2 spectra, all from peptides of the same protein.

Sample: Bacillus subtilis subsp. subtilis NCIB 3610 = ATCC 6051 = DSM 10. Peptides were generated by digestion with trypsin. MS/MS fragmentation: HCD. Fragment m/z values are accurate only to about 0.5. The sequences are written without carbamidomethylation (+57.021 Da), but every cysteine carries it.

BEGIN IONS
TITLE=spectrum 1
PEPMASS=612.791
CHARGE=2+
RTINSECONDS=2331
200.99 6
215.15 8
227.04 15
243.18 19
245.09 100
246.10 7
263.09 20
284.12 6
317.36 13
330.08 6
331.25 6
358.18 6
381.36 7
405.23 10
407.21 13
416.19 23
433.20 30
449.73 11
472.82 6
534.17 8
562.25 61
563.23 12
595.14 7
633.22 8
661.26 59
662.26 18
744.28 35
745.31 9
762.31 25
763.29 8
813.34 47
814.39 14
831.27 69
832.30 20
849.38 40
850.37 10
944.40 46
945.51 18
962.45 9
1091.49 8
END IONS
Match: (-17.03)-QAIHEVTSLED
Posterior probability: 0.99
Peak annotations: 245.09 y2-H2O; 562.25 b5; 661.26 b6; 944.40 b9-H2O; 849.38 b8; 744.28 b7-H2O; 433.20 b4; 762.31 b7; 416.19 b4-NH3; 263.09 y2; 945.51 b9-H2O isotope; 662.26 b6 isotope; 563.23 b5 isotope; 405.23 a4; 850.37 b8 isotope; 962.45 b9; 1091.49 b10; 763.29 b7 isotope; 534.17 a5; 358.18 y3-H2O; 331.25 b6(2+); 472.82 b9-H2O(2+)

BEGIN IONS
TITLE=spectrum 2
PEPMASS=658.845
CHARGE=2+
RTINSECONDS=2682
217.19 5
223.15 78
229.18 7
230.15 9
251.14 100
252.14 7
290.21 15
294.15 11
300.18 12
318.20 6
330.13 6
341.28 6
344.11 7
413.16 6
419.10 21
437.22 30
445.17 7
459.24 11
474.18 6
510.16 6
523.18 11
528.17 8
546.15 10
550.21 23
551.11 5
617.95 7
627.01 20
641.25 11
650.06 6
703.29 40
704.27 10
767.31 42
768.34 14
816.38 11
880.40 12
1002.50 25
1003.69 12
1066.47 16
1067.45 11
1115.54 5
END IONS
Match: HLWLPFTQM(+15.99)K
Posterior probability: 0.99
Peak annotations: 251.14 b2; 223.15 a2; 767.31 y6; 437.22 b3; 550.21 b4; 419.10 b3-H2O; 1066.47 y8; 768.34 y6 isotope; 880.40 y7; 523.18 y4; 294.15 y2; 1067.45 y8 isotope; 551.11 b4 isotope

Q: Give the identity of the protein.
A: L-Lysine--8-amino-7-oxononanoate transaminase (bioK, P53555).

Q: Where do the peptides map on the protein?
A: HLWLPFTQMK (12-21), QAIHEVTSLED (438-448).

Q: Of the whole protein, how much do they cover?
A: 21 of its 448 residues (5%).